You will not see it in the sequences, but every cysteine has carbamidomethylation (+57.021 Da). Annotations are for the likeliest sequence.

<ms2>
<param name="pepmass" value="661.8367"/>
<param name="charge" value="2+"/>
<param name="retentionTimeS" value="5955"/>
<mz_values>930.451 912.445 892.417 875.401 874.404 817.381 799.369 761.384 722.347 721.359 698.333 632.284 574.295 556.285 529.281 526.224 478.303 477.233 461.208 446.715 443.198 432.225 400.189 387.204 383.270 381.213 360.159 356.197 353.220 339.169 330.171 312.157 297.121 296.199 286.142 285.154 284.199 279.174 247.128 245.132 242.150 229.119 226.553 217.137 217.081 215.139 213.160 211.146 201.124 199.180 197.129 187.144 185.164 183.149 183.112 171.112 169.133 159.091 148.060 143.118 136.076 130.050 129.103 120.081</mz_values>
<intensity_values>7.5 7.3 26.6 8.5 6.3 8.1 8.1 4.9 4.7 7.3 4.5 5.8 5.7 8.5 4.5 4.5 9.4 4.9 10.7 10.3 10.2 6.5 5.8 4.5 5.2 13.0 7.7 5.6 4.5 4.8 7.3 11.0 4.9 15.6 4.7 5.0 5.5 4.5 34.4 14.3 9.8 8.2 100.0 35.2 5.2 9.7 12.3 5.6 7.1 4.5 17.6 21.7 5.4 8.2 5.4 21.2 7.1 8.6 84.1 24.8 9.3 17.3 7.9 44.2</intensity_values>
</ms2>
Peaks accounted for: [(148.060, "y1 +E"), (247.128, "y2 +V"), (245.132, "b2 +MI"), (360.159, "b3 +D"), (461.208, "b4 +T"), (574.295, "b5 +L"), (721.359, "b6 +F"), (892.417, "b8 +NG"), (130.050, "y1-H2O"), (229.119, "y2-H2O"), (443.198, "b4-H2O"), (556.285, "b5-H2O"), (817.381, "b7-H2O"), (874.404, "b8-H2O"), (875.401, "b8-NH3"), (217.137, "a2"), (143.118, "internal GL-CO"), (171.112, "internal GL"), (187.144, "internal TL-CO"), (197.129, "internal TL-H2O"), (215.139, "internal TL"), (217.081, "internal DT"), (242.150, "internal GLA"), (284.199, "internal LAV"), (285.154, "internal NGL"), (432.225, "internal LFNG"), (477.233, "internal DTLF"), (120.081, "imm F")]
Plausible peptides:
  MIDTLFNGLAVE (almost certain, 99%)
Chemical formula: C59H95N13O19S
Theoretical neutral mass: 1321.6588 Da
Mass error: +0.0 ppm
Intensity explained: 58%
Bond coverage: 8 of 11
From protein: Peptide ABC transporter substrate-binding protein (CBS1_06675, A0ABX5QSF3)
Residues: 344-355
Protein's organism: Fervidobacterium changbaicum
Measured neutral mass: 1321.659 Da

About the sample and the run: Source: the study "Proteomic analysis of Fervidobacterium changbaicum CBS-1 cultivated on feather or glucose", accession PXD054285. Source species: Fervidobacterium changbaicum. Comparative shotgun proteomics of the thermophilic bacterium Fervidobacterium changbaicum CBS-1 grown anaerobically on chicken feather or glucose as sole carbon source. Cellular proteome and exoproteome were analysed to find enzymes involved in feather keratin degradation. Conditions of this sample: strain: CBS-1; genome: CP026721. Proteolytic enzyme: trypsin. For these measurements the instrument was Orbitrap Exploris 480.